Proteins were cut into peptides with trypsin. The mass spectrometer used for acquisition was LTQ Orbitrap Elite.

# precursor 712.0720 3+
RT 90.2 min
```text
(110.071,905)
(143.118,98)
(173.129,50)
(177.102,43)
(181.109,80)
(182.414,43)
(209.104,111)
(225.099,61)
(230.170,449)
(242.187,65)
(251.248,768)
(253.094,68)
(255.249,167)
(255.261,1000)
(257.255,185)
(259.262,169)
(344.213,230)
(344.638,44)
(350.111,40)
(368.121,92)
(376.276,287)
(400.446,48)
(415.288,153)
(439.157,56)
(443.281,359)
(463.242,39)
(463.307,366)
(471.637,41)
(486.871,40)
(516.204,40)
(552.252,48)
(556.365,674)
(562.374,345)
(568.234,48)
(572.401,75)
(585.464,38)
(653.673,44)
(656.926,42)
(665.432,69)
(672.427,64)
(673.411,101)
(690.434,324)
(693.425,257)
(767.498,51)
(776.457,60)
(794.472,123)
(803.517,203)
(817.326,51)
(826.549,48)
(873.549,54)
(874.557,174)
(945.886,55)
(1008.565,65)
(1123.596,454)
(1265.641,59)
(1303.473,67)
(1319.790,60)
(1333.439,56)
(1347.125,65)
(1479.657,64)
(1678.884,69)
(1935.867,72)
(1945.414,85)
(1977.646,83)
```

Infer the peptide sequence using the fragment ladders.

The precursor is at m/z 712.0720, its charge is 3+, and its neutral mass is 2133.194 Da.

y fragments, read from the C-terminus, starting with one water and one proton (19.018):
y1 376.276: +357.258 = K(+229.16)
y2 463.307: +87.031 = S
y3 562.374: +99.067 = V
y4 690.434: +128.060 = Q
y5 803.517: +113.083 = L/I
y6 874.557: +71.040 = A
Gap from the last y ion to MH+: 1259.64 = unidentified residues

b series read N-terminus first; origin at a proton (1.007):
b1 344.213: +343.206 = N with the terminal +229.16
b2 443.281: +99.068 = V
b3 556.365: +113.084 = L/I
b4 693.425: +137.060 = H
b5 794.472: +101.047 = T
b7 1008.565: +214.093 = perhaps D + V (order unknown)
b8 1123.596: +115.031 = D

b 1123.596 plus y 874.557 differs from the neutral mass plus two protons by 137.06 = H

Result: [+229.1629]-NVLHT[214.093]DHALQVSK[+229.1629], incomplete where a mass is shown. Read L as L or I.

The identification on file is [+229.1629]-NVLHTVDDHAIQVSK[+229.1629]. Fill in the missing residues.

214.093 = VD (calculated 214.095)
The whole peptide comes to 2133.195 Da, against 2133.194 measured.

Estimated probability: 99%
Fragment assignments:
ion	m/z
y1 +K[+229.1629]	376.276
y2 +S	463.307
y3 +V	562.374
y4 +Q	690.434
y5 +I	803.517
y6 +A	874.557
b1 +[+229.1629]-N	344.213
b2 +V	443.281
b3 +L	556.365
b4 +H	693.425
b5 +T	794.472
b7 +VD	1008.565
b8 +D	1123.596
y4-H2O	672.427
y4-NH3	673.411
b5-H2O	776.457
a2	415.288
a4	665.432
int(HA-CO)	181.109
int(HA)	209.104
int(DH-CO)	225.099
int(DH)	253.094
int(DDH)	368.121
int(DDHA)	439.157
imm(H)	110.071
intact tag	230.170